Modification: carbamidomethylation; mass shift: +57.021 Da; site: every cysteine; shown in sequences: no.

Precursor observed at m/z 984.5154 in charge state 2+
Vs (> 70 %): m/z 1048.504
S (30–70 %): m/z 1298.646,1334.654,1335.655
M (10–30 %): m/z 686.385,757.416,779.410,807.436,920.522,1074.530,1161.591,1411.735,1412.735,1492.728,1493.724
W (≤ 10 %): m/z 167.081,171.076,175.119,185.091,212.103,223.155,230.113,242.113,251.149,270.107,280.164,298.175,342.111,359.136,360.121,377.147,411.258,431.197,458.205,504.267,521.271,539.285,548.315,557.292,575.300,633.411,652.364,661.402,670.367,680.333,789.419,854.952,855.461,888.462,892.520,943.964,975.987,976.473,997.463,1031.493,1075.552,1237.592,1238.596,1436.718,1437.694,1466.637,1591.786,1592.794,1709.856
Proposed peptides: {"TSAPSLLHLPGDVAYGVDR": "very likely"}
Modified residues: none | Error: +2.5 ppm | Matched intensity: 58% | Bonds covered: 8 of 18 | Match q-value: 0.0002 | From protein: GPR158/179 extracellular domain-containing protein (MEDL_55765, A0A8S3UBG0) | Position in protein: 511-529 | Protein's organism: Mytilus edulis | Observed mass: 1967.016 Da
Matched peaks:
1048.504: y(10)+
1298.646: y(12)+
779.410: y(7)+
1161.591: y(11)+
807.436: b(8)+
920.522: b(9)+
1412.735: y(13)+ M+1
1411.735: y(13)+
175.119: y(1)+
251.149: int LH
855.461: y(16)++ M+1
888.462: b(18)-H2O++
661.402: int PSLLHL
548.315: int PSLLH
652.364: b(7)-H2O+
280.164: int PSL-H2O
789.419: b(8)-H2O+
223.155: int LH-CO
298.175: int PSL
242.113: b(3)-H2O+
185.091: int PS
557.292: b(6)+
854.952: y(16)++
670.367: b(7)+
539.285: b(6)-H2O+
892.520: a(9)+
411.258: int PSLL
975.987: prec-NH3++
270.107: int PGD
171.076: b(2)-H2O+
167.081: int PS-H2O
680.333: y(6)+

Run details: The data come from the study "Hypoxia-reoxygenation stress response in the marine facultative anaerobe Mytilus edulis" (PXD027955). The sample comes from Mytilus edulis. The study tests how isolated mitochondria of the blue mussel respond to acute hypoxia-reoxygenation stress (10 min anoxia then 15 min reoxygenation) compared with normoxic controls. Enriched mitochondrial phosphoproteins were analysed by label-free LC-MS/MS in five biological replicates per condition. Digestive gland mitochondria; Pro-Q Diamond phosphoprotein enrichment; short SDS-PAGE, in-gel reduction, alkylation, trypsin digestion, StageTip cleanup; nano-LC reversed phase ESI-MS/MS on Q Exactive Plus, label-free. Experimental condition: material: digestive gland mitochondria; extract: phosphoprotein enrichment; treatment: hypoxia-reoxygenation (10 min anoxia, 15 min reoxygenation). Enzyme used for proteolysis: trypsin.